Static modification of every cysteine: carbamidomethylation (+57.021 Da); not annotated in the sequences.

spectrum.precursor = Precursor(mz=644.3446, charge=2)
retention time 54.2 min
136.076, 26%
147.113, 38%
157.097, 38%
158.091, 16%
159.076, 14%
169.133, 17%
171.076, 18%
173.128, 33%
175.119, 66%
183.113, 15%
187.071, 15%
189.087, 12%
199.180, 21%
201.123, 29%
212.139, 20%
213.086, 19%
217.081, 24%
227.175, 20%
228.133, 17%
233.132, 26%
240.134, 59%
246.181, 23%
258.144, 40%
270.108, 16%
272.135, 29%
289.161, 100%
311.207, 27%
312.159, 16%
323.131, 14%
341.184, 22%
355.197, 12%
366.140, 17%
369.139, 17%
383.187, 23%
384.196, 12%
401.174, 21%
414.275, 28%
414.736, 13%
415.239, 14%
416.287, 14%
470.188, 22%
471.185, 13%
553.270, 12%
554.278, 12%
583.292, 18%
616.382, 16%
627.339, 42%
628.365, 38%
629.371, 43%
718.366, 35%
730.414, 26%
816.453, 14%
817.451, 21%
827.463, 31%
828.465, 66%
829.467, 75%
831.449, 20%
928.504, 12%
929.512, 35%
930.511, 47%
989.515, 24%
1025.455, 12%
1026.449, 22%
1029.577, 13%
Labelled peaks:
y1 +R	175.119
y7	718.366
y8 +I	831.449
y10 +GT	989.515
b2 +VG	157.097
b3 +A	228.133
b8	627.339
y1-17	158.091
Peptide call: VGAAGTIGMNAVAR
Certainty: 99%
Competing matches: none found
Elemental formula: C53H94N18O17S
Mass error: -1.4 ppm
Bonds covered: 7 of 13
Precursor neutral mass: 1286.675 Da

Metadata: The sample analysed here came from Cupriavidus metallidurans CH34. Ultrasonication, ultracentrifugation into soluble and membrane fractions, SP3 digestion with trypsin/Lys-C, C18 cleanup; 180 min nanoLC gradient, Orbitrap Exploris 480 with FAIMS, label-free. Sample details: medium: Tris-buffered mineral salt medium with sodium gluconate. Protein digestion was performed with trypsin. Fragmentation was carried out by HCD, with Orbitrap Exploris 480 as the instrument.